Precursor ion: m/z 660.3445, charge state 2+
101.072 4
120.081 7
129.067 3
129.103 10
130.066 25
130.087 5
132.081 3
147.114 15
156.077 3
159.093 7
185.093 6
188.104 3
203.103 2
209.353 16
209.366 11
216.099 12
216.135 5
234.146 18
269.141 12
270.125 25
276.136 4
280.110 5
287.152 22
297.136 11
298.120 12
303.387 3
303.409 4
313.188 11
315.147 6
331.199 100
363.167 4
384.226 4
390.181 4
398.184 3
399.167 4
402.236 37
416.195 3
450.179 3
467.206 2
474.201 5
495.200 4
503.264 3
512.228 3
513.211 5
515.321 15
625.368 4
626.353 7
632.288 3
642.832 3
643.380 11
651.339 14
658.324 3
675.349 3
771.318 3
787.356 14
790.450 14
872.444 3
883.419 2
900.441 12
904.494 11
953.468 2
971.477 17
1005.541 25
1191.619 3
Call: QWTNFQLAPSK 99%
Molecular formula: C61H90N16O17 | Precursor error: +5.6 ppm | Backbone bonds with an ion: 10 of 10 | Source protein: Probable 2-oxoadipate dehydrogenase complex component E1 homolog (Oadh, Q9VA02) | Species: Drosophila melanogaster | Precursor neutral mass: 1318.674 Da | Residues the ladder does not order: none
Peak identities: y3 331.20, y4 402.24, y9 1005.54, a2 287.15, y2 234.15, b8-H2O 971.48, y5 515.32, y1 147.11, precursor-H2O++ 651.34, y7 790.45, b6-H2O 787.36, b2-NH3 298.12, internal TN 216.10, b7-H2O 900.44, y6 643.38, y8 904.49, b2-H2O 297.14, y3-H2O 313.19, y1-H2O 129.10, Imm-F 120.08, Imm-W 159.09, y6-NH3 626.35, b2 315.15, internal PS 185.09, y1-NH3 130.09, y2-H2O 216.14, b4-NH3 513.21, internal TNF 363.17, internal FQ 276.14, internal NFQ 390.18, b3-NH3 399.17, y4-H2O 384.23, y6-H2O 625.37, a1 101.07, b4-H2O 512.23, b3-H2O 398.18, b3 416.20, internal TN-CO 188.10, y10 1191.62, internal NFQL 503.26

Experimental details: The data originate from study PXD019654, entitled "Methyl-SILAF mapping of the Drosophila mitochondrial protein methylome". This sample is of Drosophila melanogaster origin. Proteins were digested with trypsin. Dissociation method: HCD.